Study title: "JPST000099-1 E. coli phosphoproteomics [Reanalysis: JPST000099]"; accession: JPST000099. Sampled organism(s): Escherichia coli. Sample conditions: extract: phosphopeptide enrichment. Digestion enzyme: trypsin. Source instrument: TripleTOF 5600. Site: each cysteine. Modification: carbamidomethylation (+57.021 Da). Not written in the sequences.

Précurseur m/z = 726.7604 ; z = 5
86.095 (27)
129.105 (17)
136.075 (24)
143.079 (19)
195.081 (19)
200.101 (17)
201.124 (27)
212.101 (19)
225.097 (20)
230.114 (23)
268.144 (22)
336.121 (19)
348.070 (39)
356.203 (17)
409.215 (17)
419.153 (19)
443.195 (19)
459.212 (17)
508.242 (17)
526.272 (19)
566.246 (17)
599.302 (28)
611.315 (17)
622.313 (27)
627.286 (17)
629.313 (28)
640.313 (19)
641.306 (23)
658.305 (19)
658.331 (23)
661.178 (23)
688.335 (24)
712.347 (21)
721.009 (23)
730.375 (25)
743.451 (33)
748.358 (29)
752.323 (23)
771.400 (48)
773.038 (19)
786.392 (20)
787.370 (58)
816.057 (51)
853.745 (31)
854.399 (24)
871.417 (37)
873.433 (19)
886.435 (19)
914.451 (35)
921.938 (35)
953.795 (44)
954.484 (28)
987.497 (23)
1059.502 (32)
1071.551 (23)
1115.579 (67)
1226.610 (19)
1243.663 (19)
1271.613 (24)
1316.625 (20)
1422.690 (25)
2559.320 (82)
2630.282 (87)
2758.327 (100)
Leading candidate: AAGATTANITQAIEQMRGGESVNDQGAEDQRQALK, probability 0.90
Calculated monoisotopic mass: 3628.7500 Da
Precursor mass error: +4.3 ppm
Share of listed intensity explained: 43%
Cleavages seen: 13 of 34
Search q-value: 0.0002
From protein: Chaperone protein ClpB (clpB, P63285)
Position in protein: 128-162
Taxon: Escherichia coli
Stretches of unproven order: A4-N8, Q15-S21, V22-D24, G26-D29, Q30-K35
Peaks accounted for:
86.095 (27) imm L/I
129.105 (17) ?
136.075 (24) ?
143.079 (19) b2
195.081 (19) ?
200.101 (17) b3
201.124 (27) ?
212.101 (19) TQ-H2O internal
225.097 (20) ?
230.114 (23) TQ internal
268.144 (22) ?
336.121 (19) ?
348.070 (39) ?
356.203 (17) RQA internal
409.215 (17) ?
419.153 (19) ?
443.195 (19) ?
459.212 (17) ?
508.242 (17) ?
526.272 (19) b7-H2O
566.246 (17) ?
599.302 (28) ?
611.315 (17) ?
622.313 (27) y11²⁺
627.286 (17) ?
629.313 (28) ?
640.313 (19) b8-H2O
641.306 (23) ?
658.305 (19) b8
658.331 (23) ?
661.178 (23) ?
688.335 (24) ?
712.347 (21) ?
721.009 (23) ?
730.375 (25) ?
743.451 (33) y6
748.358 (29) ?
752.323 (23) ?
771.400 (48) b9
773.038 (19) y21³⁺
786.392 (20) y14²⁺
787.370 (58) ?
816.057 (51) y22³⁺
853.745 (31) y23³⁺
854.399 (24) ?
871.417 (37) ?
873.433 (19) ?
886.435 (19) ?
914.451 (35) ?
921.938 (35) ?
953.795 (44) y26³⁺
954.484 (28) ?
987.497 (23) ?
1059.502 (32) ?
1071.551 (23) b12
1115.579 (67) y10
1226.610 (19) y11-NH3
1243.663 (19) y11
1271.613 (24) y23-NH3²⁺
1316.625 (20) ?
1422.690 (25) ?
2559.320 (82) ?
2630.282 (87) y24
2758.327 (100) y25